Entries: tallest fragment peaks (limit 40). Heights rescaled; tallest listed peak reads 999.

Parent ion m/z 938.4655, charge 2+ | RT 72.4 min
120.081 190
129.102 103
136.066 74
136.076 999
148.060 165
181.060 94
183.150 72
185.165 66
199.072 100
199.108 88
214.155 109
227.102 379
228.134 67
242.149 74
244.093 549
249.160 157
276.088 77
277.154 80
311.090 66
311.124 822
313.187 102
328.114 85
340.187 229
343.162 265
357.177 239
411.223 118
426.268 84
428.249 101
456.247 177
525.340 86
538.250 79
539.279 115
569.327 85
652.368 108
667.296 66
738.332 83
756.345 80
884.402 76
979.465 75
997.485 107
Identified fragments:
136.08,imm(Y)
148.06,y1
199.07,b2-H2O
311.12,y2
313.19,internal-LAQ
328.11,b3-H2O
340.19,internal-PEL
343.16,internal-VDQ
357.18,internal-DQI
411.22,internal-PELA
456.25,internal-LVDQ
539.28,internal-PELAQ
652.37,internal-PELAQL
667.30,y5
738.33,b7-H2O
756.35,b7
884.40,b8
979.47,b9-H2O
997.49,b9
Proposed sequence: ESEPELAQLLVDQIYE
Probability correct: 0.90
Elemental formula: C83H130N18O31; Theoretical neutral mass: 1874.9149 Da; Bond coverage: 6 of 15; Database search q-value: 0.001; Organism: Mus musculus; Peptide ends: one end was not made by the enzyme; Residues whose order the peaks leave open: E1-A7, L10-V11, D12-I14

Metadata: The material is from Mus musculus. Sample details: material: kidney mitochondrial membranes; genotype: Ndufs4 knockout (-/-); health: Leigh syndrome model; time: age 4-5 weeks. Digest: trypsin. Data were collected with HCD fragmentation on Q Exactive HF.